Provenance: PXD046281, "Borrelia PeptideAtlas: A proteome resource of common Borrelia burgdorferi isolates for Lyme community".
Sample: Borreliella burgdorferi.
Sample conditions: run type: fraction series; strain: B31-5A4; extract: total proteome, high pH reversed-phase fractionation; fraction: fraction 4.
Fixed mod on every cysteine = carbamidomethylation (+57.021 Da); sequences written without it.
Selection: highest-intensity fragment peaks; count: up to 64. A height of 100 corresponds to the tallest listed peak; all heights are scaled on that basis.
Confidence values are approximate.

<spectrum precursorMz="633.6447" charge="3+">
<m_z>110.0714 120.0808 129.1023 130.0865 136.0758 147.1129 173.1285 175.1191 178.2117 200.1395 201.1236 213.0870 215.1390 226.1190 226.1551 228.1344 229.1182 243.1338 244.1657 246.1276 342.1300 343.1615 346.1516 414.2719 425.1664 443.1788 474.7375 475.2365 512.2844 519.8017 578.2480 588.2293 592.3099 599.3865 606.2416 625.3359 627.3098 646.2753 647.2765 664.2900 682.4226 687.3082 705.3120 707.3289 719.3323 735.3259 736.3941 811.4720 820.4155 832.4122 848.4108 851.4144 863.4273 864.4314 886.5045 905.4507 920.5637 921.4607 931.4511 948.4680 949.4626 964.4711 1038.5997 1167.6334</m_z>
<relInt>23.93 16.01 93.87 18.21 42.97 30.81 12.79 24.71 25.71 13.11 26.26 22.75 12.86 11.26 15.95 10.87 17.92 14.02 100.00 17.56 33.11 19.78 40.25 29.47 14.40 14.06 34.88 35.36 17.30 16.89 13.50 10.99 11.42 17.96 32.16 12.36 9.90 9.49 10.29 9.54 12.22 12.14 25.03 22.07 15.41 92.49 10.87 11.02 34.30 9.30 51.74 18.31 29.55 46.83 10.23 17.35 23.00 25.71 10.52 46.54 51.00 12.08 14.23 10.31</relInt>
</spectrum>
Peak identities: 147.1129: y1 +K; 592.3099: y4 +N(+0.98)KW(+15.99); 707.3289: y5 +D; 863.4273: y6 +R; 735.3259: b6; 848.4108: b7 +I; 949.4626: b8 +T; 129.1023: y1-H2O; 130.0865: y1-NH3; 931.4511: b8-H2O; 820.4155: a7; 921.4607: a8; 120.0808: Imm-F; 136.0758: Imm-Y
Peptide candidates:
1) (+42.01)-AYVPFN(+0.98)ITSRDN(+0.98)KW(+15.99)K (confidence 0.90)
Molecular formula: C87H127N21O27 | Matched intensity: 34% | Precursor neutral mass: 1897.912 Da